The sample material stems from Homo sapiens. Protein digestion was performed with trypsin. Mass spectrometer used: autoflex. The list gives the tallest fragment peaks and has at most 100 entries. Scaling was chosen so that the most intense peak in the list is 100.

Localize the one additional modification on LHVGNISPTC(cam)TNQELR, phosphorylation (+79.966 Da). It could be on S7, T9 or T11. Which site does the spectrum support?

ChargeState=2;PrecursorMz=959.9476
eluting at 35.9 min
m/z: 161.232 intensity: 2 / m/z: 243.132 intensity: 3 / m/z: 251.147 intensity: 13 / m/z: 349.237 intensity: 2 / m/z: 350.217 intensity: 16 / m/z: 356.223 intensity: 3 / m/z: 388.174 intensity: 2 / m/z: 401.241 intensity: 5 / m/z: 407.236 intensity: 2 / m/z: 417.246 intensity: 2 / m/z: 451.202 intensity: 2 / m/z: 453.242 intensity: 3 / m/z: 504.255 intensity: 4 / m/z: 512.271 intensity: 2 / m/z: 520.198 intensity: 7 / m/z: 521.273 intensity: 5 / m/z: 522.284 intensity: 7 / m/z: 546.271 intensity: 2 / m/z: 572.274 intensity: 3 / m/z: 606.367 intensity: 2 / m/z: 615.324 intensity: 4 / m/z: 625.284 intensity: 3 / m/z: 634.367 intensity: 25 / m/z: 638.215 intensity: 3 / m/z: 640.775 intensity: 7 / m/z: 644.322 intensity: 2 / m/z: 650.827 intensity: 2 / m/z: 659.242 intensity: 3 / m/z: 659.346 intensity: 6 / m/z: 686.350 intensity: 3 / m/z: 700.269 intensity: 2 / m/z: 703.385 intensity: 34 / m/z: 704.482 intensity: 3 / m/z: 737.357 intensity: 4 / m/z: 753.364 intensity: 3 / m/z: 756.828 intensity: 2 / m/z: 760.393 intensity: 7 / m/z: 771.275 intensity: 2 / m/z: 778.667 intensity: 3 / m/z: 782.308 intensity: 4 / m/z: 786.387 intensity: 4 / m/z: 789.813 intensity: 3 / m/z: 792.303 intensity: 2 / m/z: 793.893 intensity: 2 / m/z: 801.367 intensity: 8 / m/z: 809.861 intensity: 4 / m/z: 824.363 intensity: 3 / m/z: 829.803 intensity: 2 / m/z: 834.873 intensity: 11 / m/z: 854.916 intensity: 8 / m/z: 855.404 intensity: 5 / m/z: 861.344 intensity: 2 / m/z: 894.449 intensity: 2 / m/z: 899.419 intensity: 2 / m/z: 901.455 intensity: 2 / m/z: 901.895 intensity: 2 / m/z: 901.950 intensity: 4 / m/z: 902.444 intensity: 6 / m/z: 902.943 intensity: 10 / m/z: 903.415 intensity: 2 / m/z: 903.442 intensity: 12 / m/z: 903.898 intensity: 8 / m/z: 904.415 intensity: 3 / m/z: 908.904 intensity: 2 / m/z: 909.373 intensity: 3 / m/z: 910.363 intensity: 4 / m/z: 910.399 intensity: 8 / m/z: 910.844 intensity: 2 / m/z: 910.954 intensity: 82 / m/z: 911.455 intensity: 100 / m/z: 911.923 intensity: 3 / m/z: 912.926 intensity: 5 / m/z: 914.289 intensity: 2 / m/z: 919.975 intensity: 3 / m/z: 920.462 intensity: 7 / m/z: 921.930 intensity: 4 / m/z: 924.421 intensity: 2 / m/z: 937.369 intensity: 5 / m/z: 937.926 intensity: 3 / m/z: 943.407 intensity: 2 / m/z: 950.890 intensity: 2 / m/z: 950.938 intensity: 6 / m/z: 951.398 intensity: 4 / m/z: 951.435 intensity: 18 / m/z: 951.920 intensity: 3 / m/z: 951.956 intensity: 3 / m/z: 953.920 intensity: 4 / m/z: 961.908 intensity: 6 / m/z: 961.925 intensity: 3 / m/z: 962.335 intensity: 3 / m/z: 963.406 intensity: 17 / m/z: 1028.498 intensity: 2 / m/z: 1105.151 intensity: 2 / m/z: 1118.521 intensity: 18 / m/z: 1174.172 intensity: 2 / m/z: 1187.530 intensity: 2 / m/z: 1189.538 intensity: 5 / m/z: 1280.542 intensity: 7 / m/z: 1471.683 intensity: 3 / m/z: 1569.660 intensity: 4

The position is S7, as in LHVGNIS(ph)PTC(cam)TNQELR. ion(s): b7 at 801.367 and y9 at 1118.521 | fits: S7 | does not fit: T9. What is seen for y6 at 760.393, b7 at 801.367 and y9 at 1118.521 fits S7 and does not fit T11.

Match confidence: confident
Peak assignments: 911.46: precursor-H3PO4^2 iso1, 910.95: precursor-H3PO4^2, 703.39: b7-H3PO4, 634.37: b6, 951.44: precursor-NH3^2, 1118.52: y9, 350.22: b3, 251.15: b2, 834.87: y14^2, 801.37: b7, 760.39: y6, 950.94: precursor-H2O^2, 659.35: y5, 1569.66: y13, 504.26: b5-NH3, 243.13: EL internal, 1471.68: y13-H3PO4, 417.25: y3, 1187.53: y10-H3PO4, 650.83: y11-H3PO4^2, 606.37: a6, 756.83: y12^2, 407.24: b4